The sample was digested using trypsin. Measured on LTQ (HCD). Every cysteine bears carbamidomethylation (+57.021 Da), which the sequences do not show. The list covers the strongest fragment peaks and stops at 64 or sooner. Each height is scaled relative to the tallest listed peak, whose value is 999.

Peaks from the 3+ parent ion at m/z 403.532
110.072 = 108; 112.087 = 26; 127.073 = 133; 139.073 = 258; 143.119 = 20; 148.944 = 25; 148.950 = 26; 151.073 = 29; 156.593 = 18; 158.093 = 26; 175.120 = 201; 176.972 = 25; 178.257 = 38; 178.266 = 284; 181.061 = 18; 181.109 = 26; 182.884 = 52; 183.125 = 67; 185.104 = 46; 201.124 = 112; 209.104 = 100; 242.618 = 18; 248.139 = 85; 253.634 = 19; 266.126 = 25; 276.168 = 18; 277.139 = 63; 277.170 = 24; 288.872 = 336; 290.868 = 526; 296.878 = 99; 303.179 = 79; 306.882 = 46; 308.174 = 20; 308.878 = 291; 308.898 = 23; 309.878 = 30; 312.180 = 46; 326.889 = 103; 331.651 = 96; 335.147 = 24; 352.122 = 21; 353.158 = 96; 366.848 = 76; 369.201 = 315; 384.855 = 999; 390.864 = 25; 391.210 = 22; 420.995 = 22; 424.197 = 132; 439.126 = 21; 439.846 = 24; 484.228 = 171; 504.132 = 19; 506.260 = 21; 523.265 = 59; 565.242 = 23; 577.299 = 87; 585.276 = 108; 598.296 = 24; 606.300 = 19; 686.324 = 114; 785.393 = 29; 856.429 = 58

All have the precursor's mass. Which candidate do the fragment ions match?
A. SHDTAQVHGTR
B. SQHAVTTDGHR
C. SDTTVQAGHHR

Answer: B, SQHAVTTDGHR. Matched b and y ions per candidate: 2 for A, 14 for B and 6 for C.

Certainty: 0.99
Ion assignments:
y1	175.12
y2	312.18
y2 2+	156.59
y3	369.20
y3 2+	185.10
y4	484.23
y4 2+	242.62
y5	585.28
y6	686.32
y7	785.39
y8	856.43
b3	353.16
b4	424.20
b5	523.27
y1-NH3	158.09
b3-H2O	335.15
b6-H2O	606.30
int HAV	308.17
immonium H	110.07
immonium R-NH3	112.09